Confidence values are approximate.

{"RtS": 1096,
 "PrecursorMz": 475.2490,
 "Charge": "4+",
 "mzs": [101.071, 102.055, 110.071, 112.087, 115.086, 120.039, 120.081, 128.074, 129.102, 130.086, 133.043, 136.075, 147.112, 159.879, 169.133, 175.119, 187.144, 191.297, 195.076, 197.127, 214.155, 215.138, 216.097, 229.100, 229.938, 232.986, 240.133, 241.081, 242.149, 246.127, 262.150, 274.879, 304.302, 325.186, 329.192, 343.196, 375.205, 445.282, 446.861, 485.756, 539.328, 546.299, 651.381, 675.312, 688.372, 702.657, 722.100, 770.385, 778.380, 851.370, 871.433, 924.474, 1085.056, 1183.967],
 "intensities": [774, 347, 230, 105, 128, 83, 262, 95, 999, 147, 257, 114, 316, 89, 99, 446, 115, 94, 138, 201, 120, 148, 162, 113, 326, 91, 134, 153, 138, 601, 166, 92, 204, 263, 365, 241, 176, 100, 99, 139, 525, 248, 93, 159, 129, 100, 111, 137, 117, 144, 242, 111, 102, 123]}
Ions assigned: imm. Q = 101.071, imm. E = 102.055, imm. H = 110.071, imm. R-NH3 = 112.087, y(1) = 175.119, a(2) = 187.144, b(2)-H2O = 197.127, b(2) = 215.138, b(3)-H2O = 325.186, b(3) = 343.196, y(8)^2 = 485.756, y(4) = 546.299, y(6) = 770.385, y(7) = 871.433
Candidates:
1) LTQIQESQVTSHNKER (fairly high, 90%)
Modified residues: none
Calculated mass: 1896.9654 Da
Mass error: +0.8 ppm
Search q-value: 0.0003
Protein match: RNA polymerase-associated protein RTF1 homolog (RTF1, Q92541)
Residues: 252-267
Species: Homo sapiens
Observed mass: 1896.967 Da
Order not shown by the fragments: L1-T2, I4-Q8, S11-H12, N13-E15

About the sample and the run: Sample from Homo sapiens. The sample: strain: HEK293T; material: cells, streptavidin pull-down of biotinylated proteins; treatment: biotin; dose: 500 µM biotin; time: 3 h biotin labelling; medium: DMEM with 10% fetal bovine serum. Digestion: trypsin. The instrument in this experiment was LTQ Orbitrap Velos; ions were fragmented by HCD.